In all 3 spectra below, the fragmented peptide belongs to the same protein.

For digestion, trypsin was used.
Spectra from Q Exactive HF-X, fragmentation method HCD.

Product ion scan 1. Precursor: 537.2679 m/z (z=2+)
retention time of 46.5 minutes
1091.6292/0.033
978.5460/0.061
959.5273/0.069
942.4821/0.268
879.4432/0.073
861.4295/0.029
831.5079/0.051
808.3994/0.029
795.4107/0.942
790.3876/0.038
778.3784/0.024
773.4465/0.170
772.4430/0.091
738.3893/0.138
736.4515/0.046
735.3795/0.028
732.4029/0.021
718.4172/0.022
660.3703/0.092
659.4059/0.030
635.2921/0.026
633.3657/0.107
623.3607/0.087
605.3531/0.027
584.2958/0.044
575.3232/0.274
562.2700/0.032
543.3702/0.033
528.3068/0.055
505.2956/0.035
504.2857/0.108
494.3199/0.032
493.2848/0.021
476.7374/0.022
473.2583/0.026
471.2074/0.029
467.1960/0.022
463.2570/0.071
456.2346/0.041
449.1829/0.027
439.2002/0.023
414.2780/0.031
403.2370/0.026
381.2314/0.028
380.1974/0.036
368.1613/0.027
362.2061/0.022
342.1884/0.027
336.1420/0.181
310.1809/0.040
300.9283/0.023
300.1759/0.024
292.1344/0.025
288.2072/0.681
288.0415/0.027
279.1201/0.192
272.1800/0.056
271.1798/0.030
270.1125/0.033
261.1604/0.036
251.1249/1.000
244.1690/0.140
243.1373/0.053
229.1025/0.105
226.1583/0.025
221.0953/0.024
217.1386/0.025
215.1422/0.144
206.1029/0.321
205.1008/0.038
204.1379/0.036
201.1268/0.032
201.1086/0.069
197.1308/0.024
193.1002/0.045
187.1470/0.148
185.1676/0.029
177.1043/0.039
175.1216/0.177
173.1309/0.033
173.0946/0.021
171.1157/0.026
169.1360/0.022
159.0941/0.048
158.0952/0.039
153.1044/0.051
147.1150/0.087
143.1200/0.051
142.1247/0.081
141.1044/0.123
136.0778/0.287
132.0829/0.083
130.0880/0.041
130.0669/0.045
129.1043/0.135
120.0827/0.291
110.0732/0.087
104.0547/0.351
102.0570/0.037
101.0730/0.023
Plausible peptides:
* MFGYATDLR	99%
Annotation: 175.1216 (y1), 288.2072 (y2), 403.2370 (y3), 504.2857 (y4), 575.3232 (y5), 738.3893 (y6), 795.4107 (y7), 942.4821 (y8), 279.1201 (b2), 336.1420 (b3), 158.0952 (y1-NH3), 271.1798 (y2-NH3), 778.3784 (y7-NH3), 251.1249 (a2), 173.0946 (internal AT), 177.1043 (internal FG-CO), 193.1002 (internal GY-CO), 205.1008 (internal FG), 221.0953 (internal GY), 292.1344 (internal GYA), 104.0547 (imm(M)), 120.0827 (imm(F)), 136.0778 (imm(Y))

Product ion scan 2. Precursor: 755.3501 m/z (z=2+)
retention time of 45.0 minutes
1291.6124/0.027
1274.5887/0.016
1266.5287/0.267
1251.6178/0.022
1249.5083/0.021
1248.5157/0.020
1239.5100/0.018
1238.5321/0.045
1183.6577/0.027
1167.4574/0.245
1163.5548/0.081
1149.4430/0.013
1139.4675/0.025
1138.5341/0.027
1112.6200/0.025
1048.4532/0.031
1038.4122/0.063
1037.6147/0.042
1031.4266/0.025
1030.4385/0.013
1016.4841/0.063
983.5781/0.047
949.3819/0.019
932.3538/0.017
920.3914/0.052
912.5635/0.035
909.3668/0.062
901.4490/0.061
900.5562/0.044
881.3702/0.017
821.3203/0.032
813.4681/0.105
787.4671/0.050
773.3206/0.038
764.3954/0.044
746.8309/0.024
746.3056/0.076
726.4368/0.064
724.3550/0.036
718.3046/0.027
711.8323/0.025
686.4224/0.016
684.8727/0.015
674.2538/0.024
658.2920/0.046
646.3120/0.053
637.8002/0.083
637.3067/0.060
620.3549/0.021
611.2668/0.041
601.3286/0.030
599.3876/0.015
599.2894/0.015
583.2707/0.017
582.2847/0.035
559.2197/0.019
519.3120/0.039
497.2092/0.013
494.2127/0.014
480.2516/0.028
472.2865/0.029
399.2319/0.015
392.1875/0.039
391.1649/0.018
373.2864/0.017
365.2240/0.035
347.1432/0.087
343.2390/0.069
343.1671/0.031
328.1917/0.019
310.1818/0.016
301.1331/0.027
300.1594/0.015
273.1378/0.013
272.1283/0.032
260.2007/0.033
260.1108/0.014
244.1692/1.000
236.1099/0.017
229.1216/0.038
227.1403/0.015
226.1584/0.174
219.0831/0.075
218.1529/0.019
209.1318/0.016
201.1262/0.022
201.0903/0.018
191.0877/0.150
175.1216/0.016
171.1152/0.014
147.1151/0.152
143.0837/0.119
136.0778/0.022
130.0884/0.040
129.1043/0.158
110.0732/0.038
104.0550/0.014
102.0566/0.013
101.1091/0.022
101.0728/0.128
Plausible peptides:
* SMQFDHYEEVPK	99%
Annotation: 147.1151 (y1), 244.1692 (y2), 343.2390 (y3), 472.2865 (y4), 601.3286 (y5), 764.3954 (y6), 901.4490 (y7), 1016.4841 (y8), 1163.5548 (y9), 582.2847 (y9++), 1291.6124 (y10), 646.3120 (y10++), 711.8323 (y11++), 219.0831 (b2), 347.1432 (b3), 494.2127 (b4), 746.3056 (b6), 909.3668 (b7), 1038.4122 (b8), 1167.4574 (b9), 1266.5287 (b10), 129.1043 (y1-H2O), 130.0884 (y1-NH3), 226.1584 (y2-H2O), 227.1403 (y2-NH3), 1274.5887 (y10-NH3), 637.3067 (y10-H2O++), 637.8002 (y10-NH3++), 1149.4430 (b9-H2O), 1248.5157 (b10-H2O), 1249.5083 (b10-NH3), 191.0877 (a2), 718.3046 (a6), 881.3702 (a7), 1139.4675 (a9), 1238.5321 (a10), 746.8309 (parent-NH3++), 201.1262 (internal EV-CO), 229.1216 (internal EV), 260.1108 (internal MQ), 273.1378 (internal HY-CO), 301.1331 (internal HY), 391.1649 (internal QFD), 559.2197 (internal HYEE), 101.0728 (imm(Q)), 101.1091 (imm(K)), 102.0566 (imm(E)), 104.0550 (imm(M)), 110.0732 (imm(H)), 136.0778 (imm(Y))

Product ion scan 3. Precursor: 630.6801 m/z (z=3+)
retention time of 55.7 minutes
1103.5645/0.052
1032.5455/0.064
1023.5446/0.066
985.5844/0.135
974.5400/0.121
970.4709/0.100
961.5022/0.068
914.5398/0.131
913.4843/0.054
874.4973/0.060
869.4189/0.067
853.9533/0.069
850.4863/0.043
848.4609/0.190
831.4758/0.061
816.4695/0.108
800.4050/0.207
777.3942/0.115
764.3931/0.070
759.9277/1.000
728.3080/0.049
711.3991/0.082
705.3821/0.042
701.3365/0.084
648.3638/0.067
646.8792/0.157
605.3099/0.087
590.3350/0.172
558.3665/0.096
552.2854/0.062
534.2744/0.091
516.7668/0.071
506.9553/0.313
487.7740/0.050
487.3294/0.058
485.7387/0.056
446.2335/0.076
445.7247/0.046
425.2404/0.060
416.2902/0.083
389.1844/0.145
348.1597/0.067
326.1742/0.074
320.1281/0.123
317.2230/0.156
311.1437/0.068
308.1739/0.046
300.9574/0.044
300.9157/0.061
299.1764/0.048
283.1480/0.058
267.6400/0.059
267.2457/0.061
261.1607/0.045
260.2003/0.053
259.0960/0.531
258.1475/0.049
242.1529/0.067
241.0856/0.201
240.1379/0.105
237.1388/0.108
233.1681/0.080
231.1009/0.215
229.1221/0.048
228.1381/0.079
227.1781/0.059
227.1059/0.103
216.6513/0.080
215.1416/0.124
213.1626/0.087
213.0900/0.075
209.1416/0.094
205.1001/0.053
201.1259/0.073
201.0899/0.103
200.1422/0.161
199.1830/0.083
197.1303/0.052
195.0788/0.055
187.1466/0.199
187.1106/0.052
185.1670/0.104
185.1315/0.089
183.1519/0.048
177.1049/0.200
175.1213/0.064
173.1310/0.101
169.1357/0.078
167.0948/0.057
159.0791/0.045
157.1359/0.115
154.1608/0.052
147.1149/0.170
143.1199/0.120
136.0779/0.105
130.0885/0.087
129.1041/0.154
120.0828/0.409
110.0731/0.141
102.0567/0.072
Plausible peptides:
* EEIPEIH[Carbamidomethyl]AGDIAAAVGLK	90%
Annotation: 147.1149 (y1), 260.2003 (y2), 317.2230 (y3), 416.2902 (y4), 487.3294 (y5), 558.3665 (y6), 914.5398 (y10), 985.5844 (y11), 590.3350 (y12++), 646.8792 (y13++), 711.3991 (y14++), 759.9277 (y15++), 506.9553 (y15+++), 816.4695 (y16++), 259.0960 (b2), 129.1041 (y1-H2O), 130.0885 (y1-NH3), 241.0856 (b2-H2O), 102.0567 (a1), 231.1009 (a2), 228.1381 (internal AVG), 242.1529 (internal AAV), 299.1764 (internal AAVG), 534.2744 (internal PEIH[Carbamidomethyl]), 605.3099 (internal PEIH[Carbamidomethyl]A), 110.0731 (imm(H))

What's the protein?
Elongation factor G (fusA, A0A1D2JVD7, Brochothrix thermosphacta).

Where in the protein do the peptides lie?
EEIPEIHAGDIAAAVGLK (362-379), MFGYATDLR (649-657), SMQFDHYEEVPK (667-678).

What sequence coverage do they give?
39 out of 691 residues (6%).